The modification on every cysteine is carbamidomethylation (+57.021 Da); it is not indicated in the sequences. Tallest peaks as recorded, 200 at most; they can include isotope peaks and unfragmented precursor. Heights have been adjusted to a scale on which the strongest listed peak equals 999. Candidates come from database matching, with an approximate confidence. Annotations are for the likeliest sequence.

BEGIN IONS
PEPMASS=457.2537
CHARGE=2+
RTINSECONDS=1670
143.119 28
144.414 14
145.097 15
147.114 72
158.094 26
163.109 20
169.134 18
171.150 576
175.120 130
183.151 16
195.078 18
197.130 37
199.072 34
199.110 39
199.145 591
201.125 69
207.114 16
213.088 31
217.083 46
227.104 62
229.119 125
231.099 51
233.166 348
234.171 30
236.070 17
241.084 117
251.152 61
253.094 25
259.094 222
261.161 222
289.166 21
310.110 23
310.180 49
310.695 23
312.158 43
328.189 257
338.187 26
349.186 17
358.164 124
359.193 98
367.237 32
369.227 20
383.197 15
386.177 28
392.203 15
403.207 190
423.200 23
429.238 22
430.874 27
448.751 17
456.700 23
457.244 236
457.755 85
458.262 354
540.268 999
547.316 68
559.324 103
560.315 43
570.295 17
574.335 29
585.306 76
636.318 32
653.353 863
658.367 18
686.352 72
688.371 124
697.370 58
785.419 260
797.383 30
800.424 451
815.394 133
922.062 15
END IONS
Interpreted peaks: 175.120 [y1], 289.166 [y2], 403.207 [y3], 540.268 [y4], 653.353 [y5], 800.424 [y6], 261.161 [b2], 158.094 [y1-NH3], 386.177 [y3-NH3], 636.318 [y5-NH3], 392.203 [y6-NH3^2+], 233.166 [a2], 448.751 [p-NH3^2+], 251.152 [int LH], 234.171 [a2 isotope]
ID: LFLHNNR
Confidence: 0.99
Modifications: none | Molecular formula: C41H64N14O10 | Theoretical neutral mass: 912.4930 Da | Mass error: -0.2 ppm | Cleavages seen: 6 of 6 | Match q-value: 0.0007 | Protein match: Peroxidasin homolog (PXDN, Q92626) | Position in protein: 163-169 | Organism: Homo sapiens | Residues the ladder does not order: none

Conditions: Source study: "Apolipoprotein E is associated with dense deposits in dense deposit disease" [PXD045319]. Organism of origin: Homo sapiens. Recorded for this sample: material: laser-microdissected glomeruli (FFPE kidney biopsy); clinical group: C3 glomerulonephritis. Cleavage enzyme: trypsin.